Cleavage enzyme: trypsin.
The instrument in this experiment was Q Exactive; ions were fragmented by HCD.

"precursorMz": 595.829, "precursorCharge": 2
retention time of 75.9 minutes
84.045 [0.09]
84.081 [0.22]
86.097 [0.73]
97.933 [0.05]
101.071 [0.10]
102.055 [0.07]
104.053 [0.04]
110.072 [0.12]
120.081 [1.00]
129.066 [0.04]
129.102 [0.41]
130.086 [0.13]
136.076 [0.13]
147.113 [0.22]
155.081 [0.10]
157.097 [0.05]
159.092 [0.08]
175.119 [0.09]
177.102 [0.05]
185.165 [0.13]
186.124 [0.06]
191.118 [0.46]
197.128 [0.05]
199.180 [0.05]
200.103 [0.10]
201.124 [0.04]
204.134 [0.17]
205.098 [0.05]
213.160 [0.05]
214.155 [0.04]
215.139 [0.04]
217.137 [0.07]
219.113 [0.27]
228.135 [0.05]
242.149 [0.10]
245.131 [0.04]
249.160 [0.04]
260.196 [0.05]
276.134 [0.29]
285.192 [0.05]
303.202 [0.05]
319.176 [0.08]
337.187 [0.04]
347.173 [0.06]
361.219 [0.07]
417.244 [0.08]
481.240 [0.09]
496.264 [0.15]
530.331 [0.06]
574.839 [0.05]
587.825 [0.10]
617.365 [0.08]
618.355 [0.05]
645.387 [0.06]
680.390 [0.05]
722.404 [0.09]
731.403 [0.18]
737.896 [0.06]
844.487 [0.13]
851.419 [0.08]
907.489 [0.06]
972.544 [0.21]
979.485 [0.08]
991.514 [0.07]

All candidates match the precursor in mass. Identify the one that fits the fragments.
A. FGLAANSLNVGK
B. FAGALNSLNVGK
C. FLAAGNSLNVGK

B = FAGALNSLNVGK. Count the b and y ions that match: 8 for A, 12 for B and 7 for C.

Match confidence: 0.99
Peak assignments: 147.11 y1+, 204.13 y2+, 303.20 y3+, 417.24 y4+, 530.33 y5+, 617.37 y6+, 731.40 y7+, 844.49 y8+, 972.54 y10+, 219.11 b2+, 276.13 b3+, 347.17 b4+, 129.10 y1-H2O+, 130.09 y1-NH3+, 186.12 y2-H2O+, 285.19 y3-H2O+, 191.12 a2+, 319.18 a4+, 101.07 internal AG-CO, 129.07 internal AG, 157.10 internal VG, 200.10 internal AGA, 201.12 internal SL, 228.14 internal LN, 242.15 internal GAL, 84.08 K-NH3 immonium, 86.10 L/I immonium, 120.08 F immonium